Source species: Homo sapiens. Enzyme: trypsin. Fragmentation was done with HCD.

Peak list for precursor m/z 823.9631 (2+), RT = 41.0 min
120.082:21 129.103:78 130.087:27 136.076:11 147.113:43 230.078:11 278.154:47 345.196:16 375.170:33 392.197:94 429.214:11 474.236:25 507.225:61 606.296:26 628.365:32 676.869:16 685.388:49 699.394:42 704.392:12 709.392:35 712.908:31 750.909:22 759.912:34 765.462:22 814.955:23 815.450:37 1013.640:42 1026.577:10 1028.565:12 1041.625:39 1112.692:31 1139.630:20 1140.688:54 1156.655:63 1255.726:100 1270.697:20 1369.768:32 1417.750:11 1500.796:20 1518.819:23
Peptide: KTFNPIRAIVDNMK (0.90)
Molecular formula: C73H123N21O20S | Calculated mass: 1645.8974 Da | Backbone bonds with an ion: 9 of 13 | Protein's organism: Homo sapiens | Order taken from the database: P5-I9
Peak annotations: y1+ at 147.113, y2+ at 278.154, y3+ at 392.197, y4+ at 507.225, y5+ at 606.296, y10+ at 1156.655, y11+ at 1270.697, y12+ at 1417.750, y12++ at 709.392, y13+ at 1518.819, y13++ at 759.912, b9+ at 1041.625, b10+ at 1140.688, b11+ at 1255.726, b11++ at 628.365, b12+ at 1369.768, b12++ at 685.388, b13+ at 1500.796, b13++ at 750.909, y1-H2O+ at 129.103, y1-NH3+ at 130.087, y3-NH3+ at 375.170, y10-NH3+ at 1139.630, b4-NH3+ at 474.236, b12-NH3++ at 676.869, a10+ at 1112.692, precursor-H2O++ at 814.955, precursor-NH3++ at 815.450, internal DN at 230.078, imm. F at 120.082